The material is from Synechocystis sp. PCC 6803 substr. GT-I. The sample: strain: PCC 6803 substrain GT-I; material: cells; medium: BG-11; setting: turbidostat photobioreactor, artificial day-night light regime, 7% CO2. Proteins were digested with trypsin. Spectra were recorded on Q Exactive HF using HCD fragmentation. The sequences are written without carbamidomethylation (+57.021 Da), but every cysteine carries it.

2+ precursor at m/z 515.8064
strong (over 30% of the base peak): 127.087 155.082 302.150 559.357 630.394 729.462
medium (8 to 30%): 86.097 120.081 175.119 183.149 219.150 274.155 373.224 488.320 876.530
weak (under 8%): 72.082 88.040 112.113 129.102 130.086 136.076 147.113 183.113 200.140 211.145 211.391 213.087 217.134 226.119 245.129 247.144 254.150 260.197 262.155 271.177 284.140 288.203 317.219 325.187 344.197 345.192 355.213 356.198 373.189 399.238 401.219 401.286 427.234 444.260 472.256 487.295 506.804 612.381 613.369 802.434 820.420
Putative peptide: GPFVAASLLR
Assignment confidence: confident
Mods: none
Molecular formula: C48H79N13O12
Matched intensity: 88%
Bonds covered: 9 of 9
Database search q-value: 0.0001
Source protein: Small ribosomal subunit protein uS19 (rpsS, P73316)
Location: 8-17
Organism: Synechocystis sp.
Observed mass: 1029.598 Da
Fragment matches: 72.082 (imm V); 86.097 (imm L/I); 120.081 (imm F); 127.087 (a_2); 155.082 (b_2); 175.119 (y_1); 217.134 (int(PF-CO)); 219.150 (int(FV-CO)); 245.129 (int(PF)); 247.144 (int(FV)); 271.177 (y_2-NH3); 274.155 (a_3); 284.140 (b_3-H2O); 288.203 (y_2); 302.150 (b_3); 344.197 (int(PFV)); 373.224 (a_4); 401.219 (b_4); 401.286 (y_3); 444.260 (a_5); 472.256 (b_5); 487.295 (y_9^2+); 488.320 (y_4); 506.804 (parent-H2O^2+); 559.357 (y_5); 612.381 (y_6-H2O); 613.369 (y_6-NH3); 630.394 (y_6); 729.462 (y_7); 876.530 (y_8)